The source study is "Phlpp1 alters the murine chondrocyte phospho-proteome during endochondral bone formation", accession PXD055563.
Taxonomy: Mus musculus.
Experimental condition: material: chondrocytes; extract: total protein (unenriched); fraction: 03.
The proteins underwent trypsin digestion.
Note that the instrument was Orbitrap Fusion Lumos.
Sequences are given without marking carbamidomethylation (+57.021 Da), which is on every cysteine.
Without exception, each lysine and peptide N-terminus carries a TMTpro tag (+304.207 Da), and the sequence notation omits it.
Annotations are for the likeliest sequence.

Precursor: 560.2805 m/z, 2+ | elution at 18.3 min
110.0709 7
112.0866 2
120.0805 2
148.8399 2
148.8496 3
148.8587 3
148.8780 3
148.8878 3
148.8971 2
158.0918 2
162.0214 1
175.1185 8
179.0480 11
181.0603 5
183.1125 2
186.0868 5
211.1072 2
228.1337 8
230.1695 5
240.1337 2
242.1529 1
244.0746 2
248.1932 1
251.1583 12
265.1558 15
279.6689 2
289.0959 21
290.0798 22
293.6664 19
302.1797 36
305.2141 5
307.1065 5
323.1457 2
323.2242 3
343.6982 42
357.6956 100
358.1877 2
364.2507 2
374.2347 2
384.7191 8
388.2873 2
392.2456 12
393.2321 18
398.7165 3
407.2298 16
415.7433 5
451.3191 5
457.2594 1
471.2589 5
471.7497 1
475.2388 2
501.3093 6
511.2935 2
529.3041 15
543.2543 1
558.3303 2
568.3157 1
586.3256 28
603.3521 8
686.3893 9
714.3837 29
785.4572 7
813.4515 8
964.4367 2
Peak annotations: 357.6956 -> b4++, 714.3837 -> b4, 586.3256 -> b3, 290.0798 -> y2-NH3, 289.0959 -> y2-H2O, 407.2298 -> b5++, 529.3041 -> b2, 392.2456 -> b1, 179.0480 -> y1, 686.3893 -> a4, 813.4515 -> b5, 228.1337 -> internal-QV, 110.0709 -> imm. H, 785.4572 -> a5, 501.3093 -> a2, 305.2141 -> tag ion, 186.0868 -> internal-GQ, 471.2589 -> b6++, 307.1065 -> y2, 398.7165 -> b5-NH3++, 323.1457 -> internal-HGQ, 158.0918 -> internal-GQ-CO, 558.3303 -> a3, 364.2507 -> a1, 511.2935 -> b2-H2O, 568.3157 -> b3-H2O
Likeliest peptide: SHGQVQC
Confidence: 99%
Elemental formula: C39[13C]7H75N13[15N]2O15S
Mass error: +0.1 ppm
Share of listed intensity explained: 59%
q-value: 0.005